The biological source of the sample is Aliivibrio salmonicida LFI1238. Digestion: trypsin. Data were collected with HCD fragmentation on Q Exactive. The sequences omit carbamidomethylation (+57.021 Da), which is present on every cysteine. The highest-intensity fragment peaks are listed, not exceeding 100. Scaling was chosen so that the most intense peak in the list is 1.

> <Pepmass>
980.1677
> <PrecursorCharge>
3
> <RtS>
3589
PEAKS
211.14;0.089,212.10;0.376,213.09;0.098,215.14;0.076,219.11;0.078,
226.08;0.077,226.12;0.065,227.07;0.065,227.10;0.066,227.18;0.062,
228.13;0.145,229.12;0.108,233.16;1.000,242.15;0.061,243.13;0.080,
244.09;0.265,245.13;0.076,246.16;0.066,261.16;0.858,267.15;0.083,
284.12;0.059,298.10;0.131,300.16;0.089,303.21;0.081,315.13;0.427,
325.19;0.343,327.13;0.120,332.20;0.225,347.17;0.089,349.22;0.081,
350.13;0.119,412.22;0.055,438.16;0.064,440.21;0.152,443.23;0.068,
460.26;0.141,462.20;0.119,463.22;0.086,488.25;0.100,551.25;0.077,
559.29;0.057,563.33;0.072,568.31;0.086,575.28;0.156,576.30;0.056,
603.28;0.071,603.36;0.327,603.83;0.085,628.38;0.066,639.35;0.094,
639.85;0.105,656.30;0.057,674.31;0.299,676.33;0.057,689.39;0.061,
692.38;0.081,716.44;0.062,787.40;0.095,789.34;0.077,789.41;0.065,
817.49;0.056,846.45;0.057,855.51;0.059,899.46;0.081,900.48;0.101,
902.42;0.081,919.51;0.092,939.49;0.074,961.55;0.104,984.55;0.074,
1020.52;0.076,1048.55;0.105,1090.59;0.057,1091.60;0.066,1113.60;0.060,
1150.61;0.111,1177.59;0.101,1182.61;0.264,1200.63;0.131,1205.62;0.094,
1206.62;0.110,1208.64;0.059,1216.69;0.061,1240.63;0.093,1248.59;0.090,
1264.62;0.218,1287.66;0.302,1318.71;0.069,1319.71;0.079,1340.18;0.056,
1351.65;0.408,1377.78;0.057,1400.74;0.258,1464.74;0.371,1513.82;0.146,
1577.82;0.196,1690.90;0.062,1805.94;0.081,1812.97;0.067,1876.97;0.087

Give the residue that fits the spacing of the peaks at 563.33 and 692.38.
gap=129.05; residue=glutamate (E); residue mass=129.04

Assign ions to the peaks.
ion	m/z
y2 +KR	303.21
y4 +M(ox)I	563.33
y5 +E	692.38
y7 +NI	919.51
y8 +E	1048.55
y9 +E	1177.59
y10 +S	1264.62
y11 +S	1351.65
y11^2	676.33
y12 +L	1464.74
y13 +I	1577.82
y13^2	789.41
y14 +I	1690.90
y15 +D	1805.94
y16 +A	1876.97
y17^2 +Y	1020.52
y20^2 +PNL	1182.61
b2 +LF	261.16
b3 +A	332.20
b4 +Q	460.26
b5 +D	575.28
b8 +PNL	899.46
b11 +YAD	1248.59
y5-64	628.38
y7-64	855.51
y8-64	984.55
y9-64	1113.60
y10-64	1200.63
y11-64	1287.66
y12-64	1400.74
y13-64	1513.82
y16-64	1812.97
y20-64^2	1150.61
b4-17	443.23
a2	233.16
int ADI	300.16
int AQD	315.13
int PNL	325.19
int DPN	327.13
int FAQ	347.17
int YAD	350.13
int DPNL	440.21
int FAQD	462.20
int LYAD	463.22
int PNLY	488.25
int PNLYA	559.29
int PNLYAD	674.31

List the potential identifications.
LFAQDPNLYADIILSSEENIEM(ox)IKR - 99%

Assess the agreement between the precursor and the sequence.
The calculated m/z equals 980.1671; accordingly, the error equals +0.6 ppm.

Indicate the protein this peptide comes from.
T-protein (tyrA, B6EGC4), residues 295 to 319.